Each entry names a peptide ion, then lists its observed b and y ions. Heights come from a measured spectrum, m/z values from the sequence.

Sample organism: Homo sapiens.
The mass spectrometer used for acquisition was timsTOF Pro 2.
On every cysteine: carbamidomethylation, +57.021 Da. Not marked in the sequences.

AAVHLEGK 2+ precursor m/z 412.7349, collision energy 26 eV
204.134	212	y2
333.177	193	y3
379.209	163	b4
446.261	999	y4
492.293	325	b5
583.320	718	y5
621.336	48	b6
678.357	205	b7
682.388	359	y6
753.425	177	y7

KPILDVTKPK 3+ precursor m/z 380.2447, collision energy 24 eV
226.155	369	b2
244.166	563	y2
339.239	418	b3
372.261	321	y3
452.323	333	b4
457.289	472	y8(2+)
473.308	623	y4
496.811	345	b9(2+)
505.816	836	y9(2+)
567.350	981	b5
572.377	866	y5
666.419	587	b6
687.404	999	y6
767.466	260	b7
800.488	497	y7
895.561	145	b8
913.572	285	y8

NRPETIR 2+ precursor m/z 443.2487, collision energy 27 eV
271.151	44	b2
288.203	58	y2
389.251	113	y3
497.247	283	b4
518.293	159	y4
598.294	340	b5
615.346	999	y5
711.378	59	b6

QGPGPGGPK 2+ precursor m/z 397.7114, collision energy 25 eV
244.166	305	y2
301.187	264	y3
358.208	441	y4
455.261	999	y5
512.283	271	y6
551.257	238	b7
609.336	799	y7
648.310	147	b8
666.357	716	y8

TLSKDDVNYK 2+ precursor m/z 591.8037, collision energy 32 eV
302.171	166	b3
310.176	395	y2
424.219	258	y3
523.287	370	y4
545.293	331	b5
638.314	224	y5
660.320	175	b6
753.341	419	y6
759.388	205	b7
873.431	58	b8
881.436	180	y7
968.468	999	y8
1036.495	210	b9

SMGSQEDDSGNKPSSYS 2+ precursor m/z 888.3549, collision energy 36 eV
219.080	313	b2
269.113	163	y2
363.133	317	b4
491.192	287	b5
540.230	999	y5
620.234	180	b6
668.325	129	y6
735.261	189	b7
782.368	309	y7
839.389	219	y8
850.288	163	b8
926.421	309	y9
937.320	184	b9
1041.448	261	y10
1156.475	210	y11
1236.480	43	b12
1285.518	236	y12

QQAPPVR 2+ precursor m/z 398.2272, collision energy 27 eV
257.124	70	b2
274.187	51	y2
328.162	28	b3
371.240	383	y3
468.293	999	y4
539.330	646	y5
621.336	17	b6
667.389	181	y6

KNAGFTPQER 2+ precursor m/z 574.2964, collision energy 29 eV
243.145	759	b2
304.162	681	y2
314.182	186	b3
371.204	581	b4
432.220	201	y3
518.272	178	b5
529.273	999	y4
619.320	318	b6
630.321	914	y5
777.389	372	y6
834.410	875	y7
844.431	77	b8
905.448	441	y8
973.474	472	b9
1019.490	434	y9

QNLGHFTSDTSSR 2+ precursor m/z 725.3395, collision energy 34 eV
349.183	614	y3
550.273	566	b5
652.290	819	y6
753.337	156	y7
900.406	518	y8
1000.448	505	b9
1037.465	120	y9
1094.486	999	y10
1207.570	481	y11

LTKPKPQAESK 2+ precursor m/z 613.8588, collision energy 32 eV
343.234	222	b3
434.225	244	y4
440.287	505	b4
659.336	877	y6
787.431	189	y7
864.530	117	b8
884.484	999	y8
993.573	483	b9
1012.579	416	y9
1080.605	61	b10

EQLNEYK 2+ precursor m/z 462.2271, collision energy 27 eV
258.108	105	b2
310.176	249	y2
371.193	96	b3
439.219	113	y3
485.235	92	b4
553.262	368	y4
614.278	33	b5
666.346	999	y5
777.341	59	b6
794.404	70	y6

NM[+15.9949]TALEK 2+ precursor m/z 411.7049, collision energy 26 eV
276.155	116	y2
363.133	155	b3
389.239	274	y3
434.170	314	b4
460.277	26	y4
547.254	999	b5
676.297	216	b6

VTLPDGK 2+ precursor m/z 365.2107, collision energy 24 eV
204.134	410	y2
319.161	329	y3
416.214	999	y4
529.298	505	y5
630.346	708	y6

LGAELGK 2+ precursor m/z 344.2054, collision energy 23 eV
317.218	648	y3
371.193	448	b4
446.261	612	y4
517.298	406	y5
574.320	999	y6